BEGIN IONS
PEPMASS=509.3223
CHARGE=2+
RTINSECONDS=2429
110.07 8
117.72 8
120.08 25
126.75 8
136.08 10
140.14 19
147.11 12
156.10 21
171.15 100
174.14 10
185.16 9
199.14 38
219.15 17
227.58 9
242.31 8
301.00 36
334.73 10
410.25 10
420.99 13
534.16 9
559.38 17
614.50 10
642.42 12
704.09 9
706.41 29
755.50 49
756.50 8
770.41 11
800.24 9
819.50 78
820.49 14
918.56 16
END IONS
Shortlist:
  VVLM[+15.9949]K[+72.0211]VLK | 0.85
  other | 0.15
Calculated mass: 1016.6304 Da
Precursor mass error: -0.3 ppm
Bonds covered: 5 of 7
Protein: Large ribosomal subunit protein eL6 (LOC113205726, A0A6J1S7R7)
Position in protein: 136-143
Neutral mass: 1016.630 Da
Ion assignments: 147.11 is y1 | 171.15 is a2 | 199.14 is b2 | 410.25 is y6^2 | 559.38 is y4 | 642.42 is y5-CH4SO | 706.41 is y5 | 755.50 is y6-CH4SO | 819.50 is y6 | 918.56 is y7

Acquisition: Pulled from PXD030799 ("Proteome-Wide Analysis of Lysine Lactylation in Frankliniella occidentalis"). The sample material stems from Frankliniella sp. BIOUG14947-G11. The sample: material: whole insect; extract: anti-lactyllysine immunoaffinity enrichment. Protease for the digest: trypsin. Note that the data were acquired on Q Exactive HF with HCD fragmentation.